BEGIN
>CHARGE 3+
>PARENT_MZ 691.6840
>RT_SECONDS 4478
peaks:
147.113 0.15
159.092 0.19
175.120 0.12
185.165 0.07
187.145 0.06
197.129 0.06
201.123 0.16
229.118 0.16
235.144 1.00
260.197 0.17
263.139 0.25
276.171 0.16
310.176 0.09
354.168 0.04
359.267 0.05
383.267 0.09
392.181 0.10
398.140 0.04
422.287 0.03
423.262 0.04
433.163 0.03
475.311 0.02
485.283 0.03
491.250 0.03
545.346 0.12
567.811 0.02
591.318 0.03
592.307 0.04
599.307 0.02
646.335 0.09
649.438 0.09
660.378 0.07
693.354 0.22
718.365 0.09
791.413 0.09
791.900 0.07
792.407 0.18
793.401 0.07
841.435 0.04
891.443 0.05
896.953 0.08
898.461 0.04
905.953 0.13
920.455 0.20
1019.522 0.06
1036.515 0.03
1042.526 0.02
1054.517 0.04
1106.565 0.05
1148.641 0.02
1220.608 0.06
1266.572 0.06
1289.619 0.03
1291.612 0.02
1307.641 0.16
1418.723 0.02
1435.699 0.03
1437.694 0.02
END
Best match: YVEVFKSNSVEMDWVLK
Conf.: 99%
Mods: none | Theoretical neutral mass: 2072.0289 Da | Mass error: +0.6 ppm | Share of listed intensity explained: 68% | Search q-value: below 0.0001 | Source protein: Heterogeneous nuclear ribonucleoprotein H2 (Hnrnph2, P70333) | Location: 82-98 | Protein's organism: Mus musculus | Observed mass: 2072.030 Da | Order not shown by the fragments: Y1-V2
Fragment assignments:
147.11 → y1 +K
260.20 → y2 +L
359.27 → y3 +V
545.35 → y4 +W
660.38 → y5 +D
791.41 → y6 +M
920.46 → y7 +E
1019.52 → y8 +V
1106.57 → y9 +S
1220.61 → y10 +N
1307.64 → y11 +S
718.37 → y12++ +K
791.90 → y13++ +F
841.44 → y14++ +V
905.95 → y15++ +E
263.14 → b2 +YV
392.18 → b3 +E
491.25 → b4 +V
1054.52 → b9
1289.62 → y11-H2O
896.95 → y15-H2O++
1036.52 → b9-H2O
235.14 → a2
201.12 → int(VE-CO)
229.12 → int(VE)
276.17 → int(FK)
159.09 → imm. W

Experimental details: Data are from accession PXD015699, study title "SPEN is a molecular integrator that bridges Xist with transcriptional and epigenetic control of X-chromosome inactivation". Sample species: Mus musculus. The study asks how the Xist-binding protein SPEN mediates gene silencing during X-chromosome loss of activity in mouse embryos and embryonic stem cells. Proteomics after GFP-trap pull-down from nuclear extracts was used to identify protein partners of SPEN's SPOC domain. Experimental condition: material: nuclear extract; extract: GFP-trap immunoprecipitate. Cleaved with trypsin. Spectra from Q Exactive HF-X, fragmentation method HCD.